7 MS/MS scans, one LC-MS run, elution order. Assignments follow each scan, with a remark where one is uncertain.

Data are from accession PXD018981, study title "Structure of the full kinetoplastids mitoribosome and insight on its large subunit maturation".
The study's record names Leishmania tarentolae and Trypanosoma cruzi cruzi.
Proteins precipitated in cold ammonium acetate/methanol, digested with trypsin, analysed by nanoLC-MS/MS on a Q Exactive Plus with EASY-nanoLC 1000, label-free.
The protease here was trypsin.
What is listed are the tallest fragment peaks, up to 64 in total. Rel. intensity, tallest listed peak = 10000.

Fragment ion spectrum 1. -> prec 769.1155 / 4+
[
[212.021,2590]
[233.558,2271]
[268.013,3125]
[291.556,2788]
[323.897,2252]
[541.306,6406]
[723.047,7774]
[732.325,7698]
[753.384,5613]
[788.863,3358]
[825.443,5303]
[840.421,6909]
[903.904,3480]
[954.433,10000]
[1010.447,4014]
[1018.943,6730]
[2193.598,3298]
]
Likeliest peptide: DRGVIPDSPVETTELPNESEGSDDTTRR via the M+1 peak (0.90)
Matched intensity: 65%
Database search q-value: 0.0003
Ions assigned:
y13^2+: 732.325
y14^2+: 788.863
y16^2+: 903.904
y17^2+: 954.433
y18^2+: 1018.943
b5: 541.306
b7: 753.384
b8: 840.421
y18-NH3^2+: 1010.447

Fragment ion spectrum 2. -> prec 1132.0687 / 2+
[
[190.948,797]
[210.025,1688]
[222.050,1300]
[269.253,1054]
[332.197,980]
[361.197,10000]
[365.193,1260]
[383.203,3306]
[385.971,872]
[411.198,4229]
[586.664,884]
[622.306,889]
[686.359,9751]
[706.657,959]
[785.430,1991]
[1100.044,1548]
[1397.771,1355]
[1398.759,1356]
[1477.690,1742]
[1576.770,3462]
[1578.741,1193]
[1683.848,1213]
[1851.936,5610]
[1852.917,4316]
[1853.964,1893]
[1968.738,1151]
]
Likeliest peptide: VSSHPAGGGN[Deamidated]GGSANLLVPLDWR via the M+1 peak (0.85); VSSHPAGGGNGGSAN[Deamidated]LLVPLDWR via the M+1 peak (0.05)
Matched intensity: 66%
Ions assigned (best match):
y2: 361.197
y5: 686.359
y6: 785.430
y13: 1397.771
y17: 1683.848
y19: 1851.936
b4: 411.198
b17: 1477.690
b18: 1576.770
a4: 383.203

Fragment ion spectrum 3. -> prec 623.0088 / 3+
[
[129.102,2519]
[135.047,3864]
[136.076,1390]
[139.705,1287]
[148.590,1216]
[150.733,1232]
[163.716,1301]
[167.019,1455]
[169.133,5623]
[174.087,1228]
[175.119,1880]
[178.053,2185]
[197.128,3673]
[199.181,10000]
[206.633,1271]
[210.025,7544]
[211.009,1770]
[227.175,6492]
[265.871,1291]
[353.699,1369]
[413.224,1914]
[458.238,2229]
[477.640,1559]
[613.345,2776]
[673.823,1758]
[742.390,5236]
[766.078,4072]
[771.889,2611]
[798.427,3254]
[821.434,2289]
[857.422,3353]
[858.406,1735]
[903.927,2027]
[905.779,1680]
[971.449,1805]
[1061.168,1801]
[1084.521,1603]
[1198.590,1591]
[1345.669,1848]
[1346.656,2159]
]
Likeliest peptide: IIVPVFNLNN[Deamidated]EVTHTR (0.95)
Matched intensity: 38%
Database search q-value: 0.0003
Protein: Large ribosomal subunit protein uL4m (ECC02_002975, A0A7J6YCQ1)
Ions assigned:
y1: 175.119
y3: 413.224
y5: 613.345
y6: 742.390
y7: 857.422
y8: 971.449
y9: 1084.521
y10: 1198.590
y11: 1345.669
b2: 227.175
a2: 199.181
internal PVFN: 458.238

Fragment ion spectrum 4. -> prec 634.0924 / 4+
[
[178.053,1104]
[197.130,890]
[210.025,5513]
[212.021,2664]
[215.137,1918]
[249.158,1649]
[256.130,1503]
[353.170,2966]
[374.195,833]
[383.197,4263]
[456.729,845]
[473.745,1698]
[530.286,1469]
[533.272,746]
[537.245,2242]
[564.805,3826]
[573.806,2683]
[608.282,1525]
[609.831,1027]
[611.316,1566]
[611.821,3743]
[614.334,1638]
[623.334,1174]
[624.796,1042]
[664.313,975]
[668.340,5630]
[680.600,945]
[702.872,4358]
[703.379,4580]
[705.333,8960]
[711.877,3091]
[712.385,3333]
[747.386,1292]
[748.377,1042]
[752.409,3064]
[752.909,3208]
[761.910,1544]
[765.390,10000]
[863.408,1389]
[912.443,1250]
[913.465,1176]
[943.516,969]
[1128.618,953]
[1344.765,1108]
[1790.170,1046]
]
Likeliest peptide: YLPHVRQDVNLSVVFPGTYATR via the M+1 peak (0.90)
Matched intensity: 55%
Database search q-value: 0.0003
Protein: Phosphatidylethanolamine-binding protein (ECC02_003669, A0A7J6Y9Z4)
Ions assigned:
y5: 611.316
y6: 668.340
y7: 765.390
y7^2+: 383.197
y8: 912.443
y8^2+: 456.729
y20^2+: 1128.618
y20^4+: 564.805
b10^2+: 611.821
b12^2+: 711.877
y7-H2O: 747.386
y7-NH3: 748.377
y7-H2O^2+: 374.195
b12-H2O^2+: 702.872
b13-H2O^2+: 752.409
b13-NH3^2+: 752.909
a2: 249.158
internal PGT: 256.130
b12-H2O^2+ M+1: 703.379
b12^2+ M+1: 712.385

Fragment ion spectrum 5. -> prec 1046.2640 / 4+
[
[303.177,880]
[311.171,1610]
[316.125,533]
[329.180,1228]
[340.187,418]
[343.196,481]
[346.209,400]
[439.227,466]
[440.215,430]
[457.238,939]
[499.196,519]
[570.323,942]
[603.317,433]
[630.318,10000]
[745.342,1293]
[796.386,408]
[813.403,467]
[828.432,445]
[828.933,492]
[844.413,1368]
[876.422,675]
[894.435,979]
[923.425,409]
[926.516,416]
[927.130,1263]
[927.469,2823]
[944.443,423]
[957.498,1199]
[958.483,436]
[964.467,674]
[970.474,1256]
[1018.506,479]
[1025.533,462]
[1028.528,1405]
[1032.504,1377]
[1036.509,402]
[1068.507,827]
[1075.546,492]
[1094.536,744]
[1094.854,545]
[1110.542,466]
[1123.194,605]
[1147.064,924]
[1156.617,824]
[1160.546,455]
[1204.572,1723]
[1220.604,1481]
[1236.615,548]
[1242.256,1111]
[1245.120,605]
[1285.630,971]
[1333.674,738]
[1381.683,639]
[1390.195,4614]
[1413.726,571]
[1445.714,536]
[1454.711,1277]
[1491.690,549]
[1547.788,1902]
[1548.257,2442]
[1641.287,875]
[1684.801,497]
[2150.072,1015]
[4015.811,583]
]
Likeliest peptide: NTLQLNESWWEPLEFGWEQHNKEQKALVDPTEQR via the M+2 peak (0.99)
Matched intensity: 62%
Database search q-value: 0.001
Ions assigned:
y2: 303.177
y5: 630.318
y6: 745.342
y7: 844.413
y8: 957.498
y9: 1028.528
y10: 1156.617
y12: 1413.726
y14^2+: 828.432
y19^2+: 1147.064
y20^2+: 1220.604
y23^2+: 1390.195
y23^3+: 927.130
y24^2+: 1454.711
y27^3+: 1123.194
b3: 329.180
b4: 457.238
b5: 570.323
b7: 813.403
y23-NH3^2+: 1381.683
y24-H2O^2+: 1445.714
b3-H2O: 311.171
b4-H2O: 439.227
b4-NH3: 440.215
b7-NH3: 796.386
b9-H2O: 1068.507
internal WE: 316.125
internal EPL: 340.187
internal TLQ: 343.196
y14^2+ M+1: 828.933
y23^3+ M+1: 927.469

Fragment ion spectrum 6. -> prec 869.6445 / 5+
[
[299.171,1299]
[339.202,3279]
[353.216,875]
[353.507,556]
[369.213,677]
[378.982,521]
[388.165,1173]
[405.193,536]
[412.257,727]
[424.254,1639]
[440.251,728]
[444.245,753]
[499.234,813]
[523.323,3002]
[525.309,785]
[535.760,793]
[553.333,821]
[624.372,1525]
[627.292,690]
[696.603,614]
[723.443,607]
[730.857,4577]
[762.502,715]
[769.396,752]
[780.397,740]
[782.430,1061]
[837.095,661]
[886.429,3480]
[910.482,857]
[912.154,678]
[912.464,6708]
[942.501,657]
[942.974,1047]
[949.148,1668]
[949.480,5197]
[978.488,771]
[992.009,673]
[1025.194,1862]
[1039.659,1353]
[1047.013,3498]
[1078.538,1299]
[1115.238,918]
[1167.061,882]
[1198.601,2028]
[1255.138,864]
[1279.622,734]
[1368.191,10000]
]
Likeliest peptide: VTPAALAVMQQC[Carbamidomethyl]PLQPELGFVHALPVDSRDEILQEWER via the M+1 peak (0.80)
Ions assigned:
y11^2+: 730.857
y14^2+: 886.429
y15^2+: 942.974
y16^2+: 978.488
y17^2+: 1047.013
y19^3+: 780.397
y20^2+: 1198.601
y21^2+: 1255.138
y21^3+: 837.095
y23^2+: 1368.191
y23^3+: 912.464
y26^3+: 1025.194
y27^3+: 1078.538
b4: 369.213
b5: 440.251
b6: 553.333
b7: 624.372
b8: 723.443
a5: 412.257
internal PLQ: 339.202
internal PAAL: 353.216
internal MQQ: 388.165
internal PAALA: 424.254
internal QC[Carbamidomethyl]PL: 499.234
internal PAALAV: 523.323

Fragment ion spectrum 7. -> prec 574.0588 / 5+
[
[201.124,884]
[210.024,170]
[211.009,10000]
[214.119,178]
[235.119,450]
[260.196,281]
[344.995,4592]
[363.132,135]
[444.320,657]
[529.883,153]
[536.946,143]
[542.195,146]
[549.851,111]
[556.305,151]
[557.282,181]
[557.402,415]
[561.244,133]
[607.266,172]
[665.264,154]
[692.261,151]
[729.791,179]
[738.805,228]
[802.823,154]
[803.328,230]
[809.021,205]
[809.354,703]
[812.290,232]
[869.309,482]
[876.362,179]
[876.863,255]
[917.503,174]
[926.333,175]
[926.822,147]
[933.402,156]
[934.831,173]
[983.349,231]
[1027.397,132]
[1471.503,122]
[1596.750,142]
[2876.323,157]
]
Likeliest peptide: NVDIPHYYLFEEC[Carbamidomethyl]C[Carbamidomethyl]ADNMLALIK plus a potassium ion in place of a proton (+37.956 Da), site not determined (0.40)
Ions assigned:
y2: 260.196
y4: 444.320
y5: 557.402
y8: 917.503
y13^2+: 802.823
y14^2+: 876.362
y19^3+: 809.021
b2: 214.119
y13^2+ M+1: 803.328
y14^2+ M+1: 876.863